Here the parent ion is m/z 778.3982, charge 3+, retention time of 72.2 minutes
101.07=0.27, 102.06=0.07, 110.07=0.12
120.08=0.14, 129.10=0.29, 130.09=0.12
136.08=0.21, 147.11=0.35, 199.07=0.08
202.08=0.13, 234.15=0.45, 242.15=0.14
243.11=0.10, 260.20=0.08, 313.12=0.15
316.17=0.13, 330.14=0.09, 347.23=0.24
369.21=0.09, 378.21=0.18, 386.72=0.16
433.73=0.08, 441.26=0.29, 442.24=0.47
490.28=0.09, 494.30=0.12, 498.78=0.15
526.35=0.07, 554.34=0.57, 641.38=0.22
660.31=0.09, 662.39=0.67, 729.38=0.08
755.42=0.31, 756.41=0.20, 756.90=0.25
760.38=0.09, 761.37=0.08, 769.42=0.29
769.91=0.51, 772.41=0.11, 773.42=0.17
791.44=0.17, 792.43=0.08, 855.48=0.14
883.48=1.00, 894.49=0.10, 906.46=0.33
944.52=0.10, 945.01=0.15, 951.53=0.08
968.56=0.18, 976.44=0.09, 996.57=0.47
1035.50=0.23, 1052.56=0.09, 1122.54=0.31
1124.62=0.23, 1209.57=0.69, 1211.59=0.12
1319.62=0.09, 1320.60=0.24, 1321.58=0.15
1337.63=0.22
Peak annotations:
- immonium Q, 101.07
- immonium E, 102.06
- immonium F, 120.08
- y1-18, 129.10
- y1-17, 130.09
- y1, 147.11
- internal SN, 202.08
- y2, 234.15
- internal QL, 242.15
- internal NQ, 243.11
- internal PAF, 316.17
- internal SNQ, 330.14
- y3, 347.23
- b7-18(2+), 369.21
- b7(2+), 378.21
- b8-17(2+), 433.73
- b4, 441.26
- b8(2+), 442.24
- y4, 494.30
- b9(2+), 498.78
- a5, 526.35
- b5, 554.34
- b6, 641.38
- y12-18(2+), 660.31
- y6, 662.39
- b7, 755.42
- y7-18, 773.42
- y7, 791.44
- a8, 855.48
- b8, 883.48
- y8, 906.46
- a9, 968.56
- b9, 996.57
- y9, 1035.50
- y10, 1122.54
- b10, 1124.62
- y11, 1209.57
- y12-18, 1319.62
- y12-17, 1320.60
- y12, 1337.63
Top candidate: RNGLLSNQLQSSEDEPAFISK
Posterior probability: 0.99
Modified residues: none; Chemical formula: C99H161N29O36; Calculated monoisotopic mass: 2332.1659 Da; Mass error: +2.9 ppm; Explained intensity: 75%; From protein: A-type voltage-gated potassium channel KCND2 (Kcnd2, Q9Z0V2); Location: 449-469; Taxon: Mus musculus; Observed mass: 2332.173 Da; Order not shown by the fragments: R1-L4, P16-A17

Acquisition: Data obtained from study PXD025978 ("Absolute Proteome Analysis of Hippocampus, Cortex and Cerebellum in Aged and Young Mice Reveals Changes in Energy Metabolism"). The analysed material came from Mus musculus. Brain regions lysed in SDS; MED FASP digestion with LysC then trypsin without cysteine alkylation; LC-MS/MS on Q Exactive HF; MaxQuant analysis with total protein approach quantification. Sample details: strain: C57BL/10J; extract: SDS lysate, MED FASP LysC and trypsin digest. The digest was prepared with trypsin. Acquisition details: instrument Q Exactive HF, fragmentation HCD.